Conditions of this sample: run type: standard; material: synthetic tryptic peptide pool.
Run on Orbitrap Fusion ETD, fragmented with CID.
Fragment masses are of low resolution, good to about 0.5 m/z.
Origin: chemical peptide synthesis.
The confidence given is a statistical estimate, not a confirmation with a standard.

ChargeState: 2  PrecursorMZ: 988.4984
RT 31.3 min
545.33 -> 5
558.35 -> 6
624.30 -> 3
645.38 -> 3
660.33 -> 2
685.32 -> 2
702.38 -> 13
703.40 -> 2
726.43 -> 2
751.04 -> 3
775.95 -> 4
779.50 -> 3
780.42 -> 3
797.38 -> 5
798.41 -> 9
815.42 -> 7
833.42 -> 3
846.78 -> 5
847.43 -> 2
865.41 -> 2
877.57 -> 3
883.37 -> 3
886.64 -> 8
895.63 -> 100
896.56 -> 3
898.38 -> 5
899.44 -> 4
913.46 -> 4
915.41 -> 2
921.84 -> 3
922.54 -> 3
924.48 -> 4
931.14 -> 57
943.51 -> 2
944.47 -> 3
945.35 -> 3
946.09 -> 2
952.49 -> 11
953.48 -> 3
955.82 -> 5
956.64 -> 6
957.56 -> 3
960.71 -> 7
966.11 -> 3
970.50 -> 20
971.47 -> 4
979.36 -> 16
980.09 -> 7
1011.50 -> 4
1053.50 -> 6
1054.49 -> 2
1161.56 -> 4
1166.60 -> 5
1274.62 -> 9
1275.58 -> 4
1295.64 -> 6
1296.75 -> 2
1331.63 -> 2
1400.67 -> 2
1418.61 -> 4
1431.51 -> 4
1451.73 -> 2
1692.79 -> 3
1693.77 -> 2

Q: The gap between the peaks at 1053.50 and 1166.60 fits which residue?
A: The interval measures 113.10 and matches leucine or isoleucine (L/I), residue mass 113.08.

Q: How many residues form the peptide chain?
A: Number of residues: 19.

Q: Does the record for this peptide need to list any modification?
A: No, none.

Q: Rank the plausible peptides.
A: PPWGSGVELTHLGSPSAQR (90%)

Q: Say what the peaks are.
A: 558.35 is y5, 645.38 is y6, 685.32 is y7-17, 702.38 is y7, 703.40 is y7 M+1, 726.43 is y14(2+), 797.38 is y8-18, 798.41 is y8-17 or y16(2+), 815.42 is y8, 931.14 is y18-18(2+), 952.49 is y9, 953.48 is y9 M+1, 979.36 is parent-18(2+), 1053.50 is y10, 1054.49 is y10 M+1, 1161.56 is b11, 1166.60 is y11, 1274.62 is b12, 1275.58 is b12 M+1, 1295.64 is y12, 1296.75 is y12 M+1, 1331.63 is b13, 1400.67 is b14-18, 1418.61 is b14, 1451.73 is y14